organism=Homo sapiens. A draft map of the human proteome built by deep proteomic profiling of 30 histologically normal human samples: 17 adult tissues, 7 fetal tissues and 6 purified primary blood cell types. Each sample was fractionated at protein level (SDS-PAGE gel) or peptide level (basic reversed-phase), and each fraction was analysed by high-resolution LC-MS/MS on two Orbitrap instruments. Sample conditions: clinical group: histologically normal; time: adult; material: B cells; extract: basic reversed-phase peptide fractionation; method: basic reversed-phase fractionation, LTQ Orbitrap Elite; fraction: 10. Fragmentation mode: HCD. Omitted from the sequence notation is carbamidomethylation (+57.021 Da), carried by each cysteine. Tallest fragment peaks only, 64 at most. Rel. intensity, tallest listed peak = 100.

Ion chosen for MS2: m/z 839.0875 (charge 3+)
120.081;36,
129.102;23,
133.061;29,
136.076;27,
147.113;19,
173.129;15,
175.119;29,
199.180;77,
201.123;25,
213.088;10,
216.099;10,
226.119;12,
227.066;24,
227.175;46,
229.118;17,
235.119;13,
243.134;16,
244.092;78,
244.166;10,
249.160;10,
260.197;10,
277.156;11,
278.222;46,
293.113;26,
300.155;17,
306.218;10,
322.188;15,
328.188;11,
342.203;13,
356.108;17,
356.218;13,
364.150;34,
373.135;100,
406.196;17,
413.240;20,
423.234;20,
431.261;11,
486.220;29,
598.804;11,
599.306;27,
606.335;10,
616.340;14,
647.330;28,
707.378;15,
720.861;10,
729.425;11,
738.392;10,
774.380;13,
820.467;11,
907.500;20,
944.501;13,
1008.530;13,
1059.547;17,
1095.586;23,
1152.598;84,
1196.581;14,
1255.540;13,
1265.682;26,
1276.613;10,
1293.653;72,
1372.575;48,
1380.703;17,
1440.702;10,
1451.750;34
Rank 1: DQELLIYEAFPHDSQLGQGNLK, almost certain, 99%
PTMs: none | Elemental formula: C112H171N29O37 | Calculated monoisotopic mass: 2514.2391 Da | Precursor mass error: +0.6 ppm | Bond coverage: 13 of 21 | From protein: Cleavage and polyadenylation specificity factor subunit 1 (CPSF1, Q10570) | Position in protein: 868-889 | Precursor neutral mass: 2514.241 Da
Fragment assignments: 120.081 is imm. F, 129.102 is y(1)-H2O, 136.076 is imm. Y, 147.113 is y(1), 216.099 is a(2), 227.066 is b(2)-NH3, 244.092 is b(2), 260.197 is y(2), 356.108 is b(3)-NH3, 356.218 is int(ELL), 364.150 is int(YEA), 373.135 is b(3), 406.196 is int(IYE), 431.261 is y(4), 486.220 is b(4), 598.804 is y(11)++, 599.306 is b(5), 616.340 is y(6), 647.330 is y(12)++, 720.861 is y(13)++, 729.425 is y(7), 1059.547 is y(10), 1276.613 is y(12)-NH3, 1293.653 is y(12)